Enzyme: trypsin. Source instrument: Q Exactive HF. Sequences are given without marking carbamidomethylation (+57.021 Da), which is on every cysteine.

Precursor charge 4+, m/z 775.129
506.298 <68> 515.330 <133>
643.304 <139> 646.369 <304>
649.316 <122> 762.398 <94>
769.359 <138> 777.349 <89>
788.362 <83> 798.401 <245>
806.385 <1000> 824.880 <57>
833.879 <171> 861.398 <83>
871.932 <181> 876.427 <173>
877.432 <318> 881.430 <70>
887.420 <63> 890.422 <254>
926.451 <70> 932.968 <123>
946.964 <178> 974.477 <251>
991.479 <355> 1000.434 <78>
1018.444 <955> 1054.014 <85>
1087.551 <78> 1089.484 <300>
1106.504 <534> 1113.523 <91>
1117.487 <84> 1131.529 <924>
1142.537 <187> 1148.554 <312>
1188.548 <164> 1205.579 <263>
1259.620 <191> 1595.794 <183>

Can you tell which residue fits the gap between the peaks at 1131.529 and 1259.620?
The step is 128.091; lysine (K) has residue mass 128.095 and matches it.

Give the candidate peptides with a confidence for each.
EVREEYPDIKYDELIVDNACMQLVR (99%)

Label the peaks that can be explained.
y4+ = 515.330, y5+ = 646.369, y7+ = 877.432, y8+ = 991.479, y9+ = 1106.504, y10+ = 1205.579, b5+ = 643.304, b8+ = 1018.444, b9+ = 1131.529, b10+ = 1259.620, b12++ = 769.359, b13++ = 833.879, b14++ = 890.422, b15++ = 946.964, b17++ = 1054.014, y9-NH3+ = 1089.484, y10-NH3+ = 1188.548, b6-H2O+ = 788.362, b8-H2O+ = 1000.434, b9-H2O+ = 1113.523, b13-H2O++ = 824.880

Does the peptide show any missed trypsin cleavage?
The count is 2, after R3 and K10.